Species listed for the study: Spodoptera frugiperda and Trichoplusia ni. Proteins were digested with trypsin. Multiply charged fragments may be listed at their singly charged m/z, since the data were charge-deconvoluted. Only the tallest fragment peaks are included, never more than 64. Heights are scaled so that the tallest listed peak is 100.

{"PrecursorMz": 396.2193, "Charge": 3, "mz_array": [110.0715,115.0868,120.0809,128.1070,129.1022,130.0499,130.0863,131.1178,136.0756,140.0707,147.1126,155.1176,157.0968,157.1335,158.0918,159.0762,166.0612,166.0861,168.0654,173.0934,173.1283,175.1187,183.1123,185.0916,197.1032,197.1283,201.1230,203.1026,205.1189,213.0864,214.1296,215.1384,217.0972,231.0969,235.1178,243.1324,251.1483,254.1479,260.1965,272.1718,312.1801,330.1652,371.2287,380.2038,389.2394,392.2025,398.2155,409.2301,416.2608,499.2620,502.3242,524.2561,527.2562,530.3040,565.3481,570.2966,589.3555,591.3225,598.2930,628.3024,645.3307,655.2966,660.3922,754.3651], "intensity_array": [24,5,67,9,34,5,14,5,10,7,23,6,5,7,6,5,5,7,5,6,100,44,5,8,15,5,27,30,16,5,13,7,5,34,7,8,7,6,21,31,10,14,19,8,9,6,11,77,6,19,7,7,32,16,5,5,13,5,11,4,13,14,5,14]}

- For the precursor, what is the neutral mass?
  Evaluating 3 × (m/z − 1.00728) gives 1185.636 Da.

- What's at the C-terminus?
  Lysine (K)

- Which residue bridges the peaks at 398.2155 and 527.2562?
  Gap: 129.0407 | Match: glutamate (E) | Residue mass: 129.0426

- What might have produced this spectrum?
  GRPSEASIELK
Probability correct: 99%

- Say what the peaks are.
  * 129.1022 = y1-H2O
* 130.0863 = y1-NH3
* 147.1126 = y1
* 197.1032 = b2-NH3
* 214.1296 = b2
* 260.1965 = y2
* 330.1652 = int. SIE
* 371.2287 = y3-H2O
* 380.2038 = b4-H2O
* 389.2394 = y3
* 398.2155 = b4
* 499.2620 = a5
* 502.3242 = y4
* 527.2562 = b5
* 570.2966 = a6
* 589.3555 = y5
* 598.2930 = b6
* 660.3922 = y6

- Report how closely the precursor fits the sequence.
  The theoretical value, m/z 396.2191, yields a relative error of +0.6 ppm.

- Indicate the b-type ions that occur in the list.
  b2, b4, b5 and b6.

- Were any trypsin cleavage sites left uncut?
  It has none.